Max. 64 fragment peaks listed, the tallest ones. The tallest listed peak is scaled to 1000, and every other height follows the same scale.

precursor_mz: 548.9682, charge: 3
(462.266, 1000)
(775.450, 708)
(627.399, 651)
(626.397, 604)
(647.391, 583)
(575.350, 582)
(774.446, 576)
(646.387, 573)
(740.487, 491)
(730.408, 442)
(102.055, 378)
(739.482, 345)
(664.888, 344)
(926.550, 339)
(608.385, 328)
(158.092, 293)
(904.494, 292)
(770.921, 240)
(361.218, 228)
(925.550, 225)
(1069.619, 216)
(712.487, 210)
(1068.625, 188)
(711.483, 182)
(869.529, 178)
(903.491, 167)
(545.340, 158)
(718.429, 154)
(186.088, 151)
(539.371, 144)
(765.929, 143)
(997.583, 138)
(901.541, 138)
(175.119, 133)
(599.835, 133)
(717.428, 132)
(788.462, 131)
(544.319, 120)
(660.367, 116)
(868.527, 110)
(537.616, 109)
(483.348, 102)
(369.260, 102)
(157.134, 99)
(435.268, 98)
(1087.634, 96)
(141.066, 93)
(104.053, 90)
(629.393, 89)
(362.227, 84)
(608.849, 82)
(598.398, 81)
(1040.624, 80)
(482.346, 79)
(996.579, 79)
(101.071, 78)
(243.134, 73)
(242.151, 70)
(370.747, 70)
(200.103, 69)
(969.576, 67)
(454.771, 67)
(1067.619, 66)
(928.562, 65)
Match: NAMLQWIKDERLK
How sure: 0.99
Molecular formula: C73H121N21O20S; Precursor error: +0.6 ppm; From protein: Cytochrome-c peroxidase (Amuc_1091, B2UR32)
What each peak is:
y11^2+ 730.41
immonium E 102.06
y10^2+ 664.89
a2 158.09
y8-18 1069.62
y4 545.34
b2 186.09
y12^2+ 765.93
y7 901.54
y9-17^2+ 599.84
y6 788.46
y8^2+ 544.32
y5 660.37
y8 1087.63
immonium M 104.05
immonium Q 101.07
Probable co-eluting peptide: RVLLGSLEGAAITSVR/3 at m/z 547.99, with y1 175.12, y3 361.22, b3 369.26, y4 462.27, b4 482.35, y5 575.35, b6 626.40, y6 646.39, y7 717.43, b7 739.48, y8 774.45, b8 868.53, y9 903.49, b9 925.55, b10 996.58, b11 1067.62

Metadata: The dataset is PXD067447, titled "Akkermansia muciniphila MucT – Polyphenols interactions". Species: Akkermansia muciniphila ATCC BAA-835. Conditions of this sample: strain: MucT (ATCC BAA-835); material: cells; medium: basal medium; treatment: vehicle control; time: 21 h. The proteins were cleaved with trypsin. Instrument: Orbitrap Exploris 480; fragmentation: HCD.